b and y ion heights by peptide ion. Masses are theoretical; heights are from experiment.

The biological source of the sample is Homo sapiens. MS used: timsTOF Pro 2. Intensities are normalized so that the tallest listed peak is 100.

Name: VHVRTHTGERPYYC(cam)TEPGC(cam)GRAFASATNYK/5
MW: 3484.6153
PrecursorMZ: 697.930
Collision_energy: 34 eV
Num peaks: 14
237.135 86 b2
310.176 34 y2
365.709 99 b6 2+
424.219 57 y3
492.304 40 b4
701.830 79 y13 2+
717.373 27 b12 2+
730.411 46 b6
750.357 66 y14 2+
798.905 61 b13 2+
814.878 100 y15 2+
945.417 83 y17 2+
993.966 59 b16 2+
1157.007 77 y20 2+

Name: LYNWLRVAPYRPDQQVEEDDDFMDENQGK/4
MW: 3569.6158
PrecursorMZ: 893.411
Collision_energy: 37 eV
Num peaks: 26
391.198 42 b3
411.177 75 y7 2+
423.735 51 b6 2+
484.711 50 y8 2+
508.787 45 b8 2+
542.224 49 y9 2+
575.278 50 y5
577.277 18 b4
638.846 33 b10 2+
690.305 100 y6
716.896 50 b11 2+
786.294 45 y13 2+
821.346 84 y7
822.936 64 b13 2+
886.965 31 b14 2+
945.531 4 b7
950.995 50 b15 2+
968.414 14 y8
1000.529 36 b16 2+
1065.050 33 b17 2+
1083.441 45 y9
1129.571 31 b18 2+
1198.468 29 y10
1302.112 33 b21 2+
1313.495 32 y11
1375.646 30 b22 2+

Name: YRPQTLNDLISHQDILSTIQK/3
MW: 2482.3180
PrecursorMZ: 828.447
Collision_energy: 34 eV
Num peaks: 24
275.171 74 y2
320.172 66 b2
545.283 16 b4
551.288 84 b9 2+
576.335 82 y5
591.828 100 y10 2+
607.830 95 b10 2+
635.344 74 y11 2+
651.346 74 b11 2+
689.419 16 y6
719.875 69 b12 2+
748.428 62 y13 2+
783.905 71 b13 2+
841.418 77 b14 2+
897.960 60 b15 2+
917.530 34 y8
954.502 68 b16 2+
988.485 69 b8
1045.589 71 y9
1048.542 85 b18 2+
1101.569 50 b9
1105.084 88 b19 2+
1214.653 17 b10
1269.680 60 y11

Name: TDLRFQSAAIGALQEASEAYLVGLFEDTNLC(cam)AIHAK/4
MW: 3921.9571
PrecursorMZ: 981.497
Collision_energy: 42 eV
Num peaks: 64
218.150 10 y2
355.209 13 y3
424.717 6 b7 2+
460.235 39 b8 2+
468.293 18 y4
486.267 20 b4
495.754 37 b9 2+
514.271 26 y9 2+
539.330 21 y5
552.296 33 b10 2+
571.785 13 y10 2+
580.807 83 b11 2+
616.325 100 b12 2+
633.336 12 b5
636.306 10 y11 2+
672.867 19 b13 2+
699.361 15 y6
709.840 16 y12 2+
736.896 32 b14 2+
761.394 14 b6
766.382 21 y13 2+
794.893 10 y14 2+
801.418 29 b15 2+
812.445 25 y7
836.936 21 b16 2+
844.427 14 y15 2+
848.426 16 b7
880.452 18 b17 2+
900.969 15 y16 2+
919.463 31 b8
926.488 8 y8
944.974 20 b18 2+
980.492 22 b19 2+
982.501 15 y17 2+
990.500 46 b9
1018.020 22 y18 2+
1027.535 16 y9
1062.024 16 b20 2+
1082.541 19 y19 2+
1103.584 30 b10
1118.566 9 b21 2+
1126.057 44 y20 2+
1142.562 8 y10
1160.606 26 b11
1161.575 32 y21 2+
1168.100 16 b22 2+
1196.611 11 b23 2+
1226.097 41 y22 2+
1231.643 26 b12
1271.605 16 y11
1290.126 26 y23 2+
1326.687 8 b25 2+
1344.727 18 b13
1346.668 15 y24 2+
1382.187 8 y25 2+
1410.697 14 y26 2+
1418.673 18 y12
1472.786 12 b14
1502.758 4 y28 2+
1531.757 12 y13
1588.779 8 y14
1601.828 11 b15
1672.865 8 b16
1687.847 2 y15

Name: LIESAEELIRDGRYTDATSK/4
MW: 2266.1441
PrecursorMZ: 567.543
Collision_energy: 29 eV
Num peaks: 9
234.145 96 y2
335.193 64 y3
406.230 76 y4
471.238 69 y8 2+
499.749 83 y9 2+
691.855 100 y12 2+
823.431 36 b14 2+
956.474 77 y17 2+
1020.995 76 y18 2+